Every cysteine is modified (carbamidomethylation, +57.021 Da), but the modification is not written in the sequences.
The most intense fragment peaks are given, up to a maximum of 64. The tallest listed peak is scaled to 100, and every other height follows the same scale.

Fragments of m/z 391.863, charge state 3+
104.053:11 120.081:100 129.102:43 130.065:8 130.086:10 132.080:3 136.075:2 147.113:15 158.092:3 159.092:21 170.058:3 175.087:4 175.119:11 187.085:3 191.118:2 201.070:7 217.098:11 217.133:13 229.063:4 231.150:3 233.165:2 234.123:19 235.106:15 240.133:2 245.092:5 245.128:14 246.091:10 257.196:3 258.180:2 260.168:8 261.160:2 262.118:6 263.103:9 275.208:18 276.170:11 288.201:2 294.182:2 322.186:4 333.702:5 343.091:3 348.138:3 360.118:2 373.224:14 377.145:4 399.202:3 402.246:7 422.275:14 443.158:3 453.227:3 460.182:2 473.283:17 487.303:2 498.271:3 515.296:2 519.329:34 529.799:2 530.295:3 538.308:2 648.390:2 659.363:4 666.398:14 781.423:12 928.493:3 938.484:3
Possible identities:
  MNFDFPFKK - 0.99
Modified residues: none; Molecular formula: C57H80N12O13S; Calculated monoisotopic mass: 1172.5689 Da; Explained intensity: 71%; Bonds covered: 7 of 8; Neutral mass: 1172.567 Da
Ion assignments:
mz,ion
147.113,y1
275.208,y2
422.275,y3
519.329,y4
260.168,y4 2+
666.398,y5
333.702,y5 2+
781.423,y6
928.493,y7
246.091,b2
129.102,y1-H2O
130.086,y1-NH3
257.196,y2-H2O
258.180,y2-NH3
229.063,b2-NH3
217.133,internal-FP-CO
234.123,internal-NF-CO
235.106,internal-FD-CO
245.128,internal-FP
262.118,internal-NF
263.103,internal-FD
276.170,internal-FK
373.224,internal-PFK
377.145,internal-NFD
104.053,imm M
120.081,imm F

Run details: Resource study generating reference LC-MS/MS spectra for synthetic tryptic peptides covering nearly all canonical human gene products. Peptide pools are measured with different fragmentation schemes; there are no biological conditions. Sample conditions: run type: standard. Fragmentation: HCD. The sample consists of synthetic peptides.